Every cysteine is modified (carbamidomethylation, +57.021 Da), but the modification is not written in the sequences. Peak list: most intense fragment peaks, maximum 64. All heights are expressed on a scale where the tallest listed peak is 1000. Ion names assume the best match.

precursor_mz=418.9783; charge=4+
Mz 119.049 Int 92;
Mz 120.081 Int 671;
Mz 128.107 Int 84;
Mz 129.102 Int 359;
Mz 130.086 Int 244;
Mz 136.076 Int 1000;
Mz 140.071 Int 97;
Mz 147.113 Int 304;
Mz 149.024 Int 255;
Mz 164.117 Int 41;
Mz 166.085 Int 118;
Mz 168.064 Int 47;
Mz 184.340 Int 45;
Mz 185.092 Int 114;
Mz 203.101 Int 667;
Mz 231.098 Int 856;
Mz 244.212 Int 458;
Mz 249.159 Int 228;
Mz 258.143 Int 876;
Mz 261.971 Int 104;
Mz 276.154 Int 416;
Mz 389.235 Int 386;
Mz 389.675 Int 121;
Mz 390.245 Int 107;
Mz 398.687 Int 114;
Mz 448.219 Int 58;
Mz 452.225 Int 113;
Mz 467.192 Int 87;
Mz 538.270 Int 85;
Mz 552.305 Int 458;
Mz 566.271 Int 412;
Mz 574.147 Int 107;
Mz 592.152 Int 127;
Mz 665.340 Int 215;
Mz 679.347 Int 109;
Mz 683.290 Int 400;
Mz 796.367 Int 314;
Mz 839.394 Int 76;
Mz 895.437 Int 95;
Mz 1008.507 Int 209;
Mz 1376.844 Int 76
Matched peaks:
y1-18	129.102
y1-17	130.086
immonium Y	136.076
y1	147.113
a2	203.101
b2	231.098
y2-18	258.143
y2	276.154
y3	389.235
b7-18^2	389.675
b7^2	398.687
b8^2	448.219
internal TNHV	452.225
y4	552.305
b7	796.367
b8	895.437
b9	1008.507
Hits:
1) TEVNTNHVLIYIEK (confidence 99%)
Molecular formula: C75H121N19O24
Bond coverage: 8 of 13
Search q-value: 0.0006
Neutral mass: 1671.884 Da

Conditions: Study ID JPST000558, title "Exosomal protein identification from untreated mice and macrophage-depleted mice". Sample from Mus musculus. Experimental condition: material: plasma-derived exosomes; treatment: macrophage depletion. Cleaved with trypsin. The instrument in this experiment was Q Exactive.